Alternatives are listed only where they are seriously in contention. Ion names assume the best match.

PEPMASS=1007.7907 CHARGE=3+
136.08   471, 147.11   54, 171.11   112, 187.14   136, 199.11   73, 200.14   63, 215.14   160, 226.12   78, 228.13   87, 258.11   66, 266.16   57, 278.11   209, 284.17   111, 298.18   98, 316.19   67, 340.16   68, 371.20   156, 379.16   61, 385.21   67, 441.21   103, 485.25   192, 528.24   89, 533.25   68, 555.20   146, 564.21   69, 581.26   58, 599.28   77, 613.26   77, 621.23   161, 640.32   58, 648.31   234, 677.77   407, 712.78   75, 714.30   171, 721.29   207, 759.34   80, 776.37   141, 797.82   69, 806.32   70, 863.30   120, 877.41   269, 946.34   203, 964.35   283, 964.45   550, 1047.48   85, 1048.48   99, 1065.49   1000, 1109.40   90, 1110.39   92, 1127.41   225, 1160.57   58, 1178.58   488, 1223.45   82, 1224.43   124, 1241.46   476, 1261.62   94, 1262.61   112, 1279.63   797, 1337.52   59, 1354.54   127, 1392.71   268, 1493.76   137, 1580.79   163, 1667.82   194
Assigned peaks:
- y1 +K, 147.11
- y2 +H, 284.17
- y3 +S, 371.20
- y4 +N, 485.25
- y5 +Y, 648.31
- y6 +Q, 776.37
- y7 +T, 877.41
- y8 +S, 964.45
- y9 +T, 1065.49
- y9++, 533.25
- y10 +L, 1178.58
- y11 +T, 1279.63
- y11++, 640.32
- y12 +L, 1392.71
- y13 +T, 1493.76
- y14 +S, 1580.79
- y15 +S, 1667.82
- b2 +TP, 199.11
- b4 +QN, 441.21
- b5 +S, 528.24
- b6 +A, 599.28
- b7 +D, 714.30
- b8 +C[Methylthio], 863.30
- b9 +T, 964.35
- b10 +Y, 1127.41
- b11 +N, 1241.46
- b12 +L, 1354.54
- y2-H2O, 266.16
- y6-NH3, 759.34
- y9-H2O, 1047.48
- y9-NH3, 1048.48
- y10-H2O, 1160.57
- y11-H2O, 1261.62
- b6-H2O, 581.26
- b9-H2O, 946.34
- b10-H2O, 1109.40
- b10-NH3, 1110.39
- b11-H2O, 1223.45
- b11-NH3, 1224.43
- b12-NH3, 1337.52
- a2, 171.11
- TL-CO internal, 187.14
- NL-CO internal, 200.14
- TL internal, 215.14
- PQ internal, 226.12
- NL internal, 228.13
- YN internal, 278.11
- TLT-H2O internal, 298.18
- TLT internal, 316.19
- PQN internal, 340.16
- TYN internal, 379.16
- imm Y, 136.08
- y11-H2O isotope, 1262.61
Candidates:
* TPQNSADC[Methylthio]TYNLSSTLTLTSTQYNSHK | low
* PTQNSADC[Methylthio]TYNLSSTLTLTSTQYNSHK | low
Two adjacent residues could be the other way round.

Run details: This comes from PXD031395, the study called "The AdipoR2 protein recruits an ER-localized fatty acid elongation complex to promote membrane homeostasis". Organisms in this study: Caenorhabditis elegans and Homo sapiens. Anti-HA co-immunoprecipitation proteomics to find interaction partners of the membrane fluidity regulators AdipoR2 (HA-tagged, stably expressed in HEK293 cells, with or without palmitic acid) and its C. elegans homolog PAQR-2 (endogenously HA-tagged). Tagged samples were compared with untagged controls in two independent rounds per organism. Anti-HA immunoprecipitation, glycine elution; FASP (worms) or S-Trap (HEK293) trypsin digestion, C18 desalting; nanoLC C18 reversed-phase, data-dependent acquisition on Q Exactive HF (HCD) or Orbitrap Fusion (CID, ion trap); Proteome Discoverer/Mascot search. Sample details: strain: HEK293; material: cells; genotype: HA::AdipoR2 stable expression; extract: anti-HA immunoprecipitate; method: Q Exactive HF, HCD. Enzymatic digestion was performed using trypsin. Ion dissociation was performed by HCD.